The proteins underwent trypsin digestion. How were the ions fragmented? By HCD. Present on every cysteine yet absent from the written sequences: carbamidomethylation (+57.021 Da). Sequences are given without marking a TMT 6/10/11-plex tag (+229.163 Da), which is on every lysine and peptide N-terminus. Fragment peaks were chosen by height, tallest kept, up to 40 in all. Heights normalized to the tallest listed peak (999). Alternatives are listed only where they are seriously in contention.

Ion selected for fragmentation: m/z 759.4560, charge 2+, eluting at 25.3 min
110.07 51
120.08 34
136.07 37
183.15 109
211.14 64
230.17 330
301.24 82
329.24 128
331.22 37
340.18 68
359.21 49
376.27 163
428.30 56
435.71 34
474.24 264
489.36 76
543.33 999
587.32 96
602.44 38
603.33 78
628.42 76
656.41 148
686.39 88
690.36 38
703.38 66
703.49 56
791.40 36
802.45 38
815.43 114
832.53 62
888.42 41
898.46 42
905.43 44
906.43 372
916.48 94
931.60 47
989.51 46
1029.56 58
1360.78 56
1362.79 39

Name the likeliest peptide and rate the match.
EDIVETLLK
Probability: 99%
Not ruled out: -

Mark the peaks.
230.17	whole tag
331.22	a(1)
359.21	b(1)
376.27	y(1)
474.24	b(2)
489.36	y(2)
587.32	b(3)
602.44	y(3)
686.39	b(4)
703.49	y(4)
815.43	b(5)
832.53	y(5)
898.46	b(6)-H2O
916.48	b(6)
931.60	y(6)
1029.56	b(7)

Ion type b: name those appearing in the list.
b1, b2, b3, b4, b5, b6 and b7.

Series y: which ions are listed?
y1, y2, y3, y4, y5 and y6.

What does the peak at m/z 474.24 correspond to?
The m/z 474.24 peak is b(2), meaning the first 2 residues (ED), charge 1+.

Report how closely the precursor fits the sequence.
Theoretical m/z 759.4632; mass error -9.5 ppm.